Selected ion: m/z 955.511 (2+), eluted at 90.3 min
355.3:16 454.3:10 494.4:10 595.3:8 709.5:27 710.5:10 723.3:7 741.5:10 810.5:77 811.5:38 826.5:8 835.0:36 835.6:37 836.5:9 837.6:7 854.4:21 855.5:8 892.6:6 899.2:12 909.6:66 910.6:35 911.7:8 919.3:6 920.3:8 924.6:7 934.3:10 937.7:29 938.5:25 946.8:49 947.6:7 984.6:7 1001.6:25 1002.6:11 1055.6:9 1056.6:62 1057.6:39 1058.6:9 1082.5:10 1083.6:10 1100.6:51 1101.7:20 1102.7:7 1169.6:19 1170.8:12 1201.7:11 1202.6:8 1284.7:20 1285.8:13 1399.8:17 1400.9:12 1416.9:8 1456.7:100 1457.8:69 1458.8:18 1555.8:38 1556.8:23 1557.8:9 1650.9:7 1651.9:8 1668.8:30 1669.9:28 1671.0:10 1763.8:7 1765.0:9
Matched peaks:
595.3	y5
709.5	y6 +N
810.5	y7 +T
909.6	y8 +V
1056.6	y9 +F
1169.6	y10 +L
1284.7	y11 +D
1399.8	y12 +D
1456.7	y13 +G
1555.8	y14 +V
1668.8	y15 +L
835.0	y15^2
899.2	y16^2 +Q
355.3	b3 +IQL
454.3	b4 +V
741.5	b7 +GDD
854.4	b8 +L
1001.6	b9 +F
1100.6	b10 +V
1201.7	b11 +T
1416.9	b13 +NT
1763.8	b16 +SFL
892.6	y8-NH3
723.3	b7-H2O
984.6	b9-NH3
1082.5	b10-H2O
494.4	y4 or b5-NH3
946.8	p-H2O^2
710.5	y6 isotope
811.5	y7 isotope
855.5	b8 isotope
910.6	y8 isotope
1002.6	b9 isotope
1057.6	y9 isotope
1101.7	b10 isotope
1170.8	y10 isotope
1202.6	b11 isotope
1285.8	y11 isotope
1400.9	y12 isotope
1457.8	y13 isotope
1556.8	y14 isotope
1669.9	y15 isotope
Sequences that fit: {"IQLVGDDLFVTNTSFLK": "90%"}
Monoisotopic mass: 1909.0197 Da
Share of listed intensity explained: 81%
Bonds covered: 14 of 16
From protein: Enolase (eno, O51312)
Protein positions: 311-327
Protein's organism: Borreliella burgdorferi
Order not fixed by the main ion series: S14-L16

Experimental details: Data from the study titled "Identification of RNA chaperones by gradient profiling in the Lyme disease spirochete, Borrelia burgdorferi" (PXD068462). This one is from Borreliella burgdorferi. Gradient profiling of Borrelia burgdorferi lysate on a glycerol gradient to find RNA-binding proteins that co-sediment with small RNAs and nascent mRNAs. Proteins in each gradient fraction of one lysate were identified by label-free LC-MS/MS; candidate proteins were then tested for RNA chaperone activity in vitro. Recorded for this sample: run type: fraction series; strain: B31-5A4; material: cell lysate; medium: BSK-II medium; extract: glycerol gradient 10-40% fraction; fraction: fraction 7. Peptides were produced with trypsin as the protease. Peptides were fragmented with CID and the spectra were recorded on LTQ Orbitrap Velos. Fragment tolerance: 0.5 m/z.